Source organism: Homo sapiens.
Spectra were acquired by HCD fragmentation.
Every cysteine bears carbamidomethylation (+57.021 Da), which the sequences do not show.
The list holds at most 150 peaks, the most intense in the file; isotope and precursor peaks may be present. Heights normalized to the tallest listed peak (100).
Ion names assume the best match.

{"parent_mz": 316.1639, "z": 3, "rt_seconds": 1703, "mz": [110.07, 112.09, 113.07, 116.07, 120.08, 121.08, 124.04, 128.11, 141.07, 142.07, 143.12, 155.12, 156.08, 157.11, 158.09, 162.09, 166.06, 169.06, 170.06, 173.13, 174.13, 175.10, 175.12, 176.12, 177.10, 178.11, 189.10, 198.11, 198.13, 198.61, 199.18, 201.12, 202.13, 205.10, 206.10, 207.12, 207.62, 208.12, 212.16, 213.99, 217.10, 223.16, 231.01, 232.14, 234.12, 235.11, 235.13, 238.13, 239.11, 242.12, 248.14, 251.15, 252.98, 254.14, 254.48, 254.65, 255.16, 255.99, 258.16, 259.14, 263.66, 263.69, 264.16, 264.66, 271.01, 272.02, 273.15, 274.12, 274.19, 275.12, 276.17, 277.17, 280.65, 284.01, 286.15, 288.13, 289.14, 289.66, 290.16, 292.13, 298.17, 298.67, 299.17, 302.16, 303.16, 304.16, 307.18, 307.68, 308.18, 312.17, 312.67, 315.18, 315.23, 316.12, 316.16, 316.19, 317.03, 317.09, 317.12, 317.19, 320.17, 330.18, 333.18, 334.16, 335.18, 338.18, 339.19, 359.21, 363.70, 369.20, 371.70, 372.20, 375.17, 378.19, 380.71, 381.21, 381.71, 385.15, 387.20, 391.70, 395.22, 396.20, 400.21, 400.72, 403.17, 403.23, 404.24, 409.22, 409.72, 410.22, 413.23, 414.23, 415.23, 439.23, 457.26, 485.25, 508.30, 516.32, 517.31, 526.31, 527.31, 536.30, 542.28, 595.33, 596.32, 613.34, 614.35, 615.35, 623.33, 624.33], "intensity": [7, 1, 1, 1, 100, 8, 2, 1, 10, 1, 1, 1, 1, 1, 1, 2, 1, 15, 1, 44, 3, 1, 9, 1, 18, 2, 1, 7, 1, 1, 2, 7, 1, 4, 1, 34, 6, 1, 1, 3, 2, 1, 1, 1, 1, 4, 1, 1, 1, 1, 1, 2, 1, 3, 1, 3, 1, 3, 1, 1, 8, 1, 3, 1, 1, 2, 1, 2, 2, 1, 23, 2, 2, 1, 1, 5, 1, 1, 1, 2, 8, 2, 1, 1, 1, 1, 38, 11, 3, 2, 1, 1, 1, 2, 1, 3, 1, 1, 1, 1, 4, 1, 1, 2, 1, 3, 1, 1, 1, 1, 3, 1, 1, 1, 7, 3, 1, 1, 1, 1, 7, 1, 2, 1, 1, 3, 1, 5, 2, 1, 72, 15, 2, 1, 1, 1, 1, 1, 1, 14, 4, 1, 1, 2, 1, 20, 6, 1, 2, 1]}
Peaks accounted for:
110.07 Imm-H
112.09 Imm-R-NH3
120.08 Imm-F
121.08 Imm-F iso1
157.11 y1-H2O+
158.09 y1-NH3+
169.06 b2-H2O+
170.06 b2-H2O+ iso1
173.13 SI-CO internal
174.13 SI-CO internal iso1
175.12 y1+
176.12 y1+ iso1
177.10 GF-CO internal
178.11 GF-CO internal iso1
198.11 y3-H2O++
198.61 y3-H2O++ iso1
201.12 SI internal
202.13 SI internal iso1
205.10 GF internal
206.10 GF internal iso1
207.12 y3++
207.62 y3++ iso1
208.12 y3++ iso2
217.10 FS-H2O internal
223.16 IH-CO internal
235.11 FS internal
239.11 HT internal
251.15 IH internal
254.14 y6+++
254.48 y6+++ iso1
254.65 y4-H2O++
255.16 y4-H2O++ iso1
258.16 y2-H2O+
259.14 y2-NH3+
263.66 y4++
264.16 y4++ iso1
264.66 y4++ iso2
273.15 y7+++
274.12 GFS-H2O internal
275.12 GFS-H2O internal iso1
276.17 y2+
277.17 y2+ iso1
292.13 GFS internal
298.17 y5-H2O++
298.67 y5-H2O++ iso1
299.17 y5-H2O++ iso2
307.18 y5++
307.68 y5++ iso1
308.18 y5++ iso2
320.17 SIH-H2O internal
338.18 SIH internal
339.19 SIH internal iso1
371.70 y6-H2O++
372.20 y6-H2O++ iso1
380.71 y6++
381.21 y6++ iso1
381.71 y6++ iso2
395.22 y3-H2O+
396.20 y3-NH3+
400.21 y7-H2O++
400.72 y7-H2O++ iso1
403.17 b4-H2O+
409.22 y7++
409.72 y7++ iso1
410.22 y7++ iso2
413.23 y3+
414.23 y3+ iso1
415.23 y3+ iso2
439.23 SIHT internal
485.25 FSIH internal
508.30 y4-H2O+
526.31 y4+
527.31 y4+ iso1
595.33 y5-H2O+
613.34 y5+
614.35 y5+ iso1
615.35 y5+ iso2
Sequences that fit:
1) EGFSIHTR (99%)
Molecular formula: C41H63N13O13; Share of listed intensity explained: 88%; Bonds covered: 7 of 7; Stretches of unproven order: none